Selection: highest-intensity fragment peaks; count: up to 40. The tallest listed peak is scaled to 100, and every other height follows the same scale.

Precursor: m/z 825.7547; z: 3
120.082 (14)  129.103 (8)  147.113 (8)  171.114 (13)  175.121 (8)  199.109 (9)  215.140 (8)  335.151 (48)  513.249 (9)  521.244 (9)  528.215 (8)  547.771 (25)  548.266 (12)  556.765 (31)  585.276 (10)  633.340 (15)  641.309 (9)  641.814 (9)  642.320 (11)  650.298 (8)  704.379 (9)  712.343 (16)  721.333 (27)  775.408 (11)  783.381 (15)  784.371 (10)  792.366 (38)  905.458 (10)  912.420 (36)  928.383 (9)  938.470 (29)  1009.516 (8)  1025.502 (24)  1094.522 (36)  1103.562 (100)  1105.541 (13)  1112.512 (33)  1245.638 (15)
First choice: SATAHEEAMLAIGALAYAAGPNFAK, strong
Theoretical neutral mass: 2474.2264 Da | Explained intensity: 34% | Backbone bonds with an ion: 10 of 24 | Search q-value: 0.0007 | Protein: Importin subunit beta-1 (KPNB1, Q9FJD4) | Neutral mass: 2474.242 Da | Stretches of unproven order: S1-M9, I12-G13, A14-L15, G20-A24
Fragment matches:
120.082 (14) [F immonium]  129.103 (8) [y_1-H2O]  147.113 (8) [y_1]  171.114 (13) [unassigned]  175.121 (8) [unassigned]  199.109 (9) [unassigned]  215.140 (8) [unassigned]  335.151 (48) [unassigned]  513.249 (9) [unassigned]  521.244 (9) [b_10^2]  528.215 (8) [unassigned]  547.771 (25) [unassigned]  548.266 (12) [unassigned]  556.765 (31) [b_11^2]  585.276 (10) [unassigned]  633.340 (15) [y_6]  641.309 (9) [unassigned]  641.814 (9) [b_13^2]  642.320 (11) [b_13^2 M+1]  650.298 (8) [unassigned]  704.379 (9) [y_7]  712.343 (16) [unassigned]  721.333 (27) [unassigned]  775.408 (11) [y_8]  783.381 (15) [unassigned]  784.371 (10) [unassigned]  792.366 (38) [unassigned]  905.458 (10) [unassigned]  912.420 (36) [unassigned]  928.383 (9) [b_9]  938.470 (29) [y_9]  1009.516 (8) [y_10]  1025.502 (24) [unassigned]  1094.522 (36) [b_11-H2O]  1103.562 (100) [unassigned]  1105.541 (13) [unassigned]  1112.512 (33) [b_11]  1245.638 (15) [unassigned]

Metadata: The material is from Arabidopsis thaliana. The sample: strain: Col-0; genotype: wild type; material: seedlings (cotyledons); treatment: lincomycin; time: 6 days after sowing; extract: soluble protein fraction. The proteins were cleaved with trypsin. The instrument in this experiment was Q Exactive.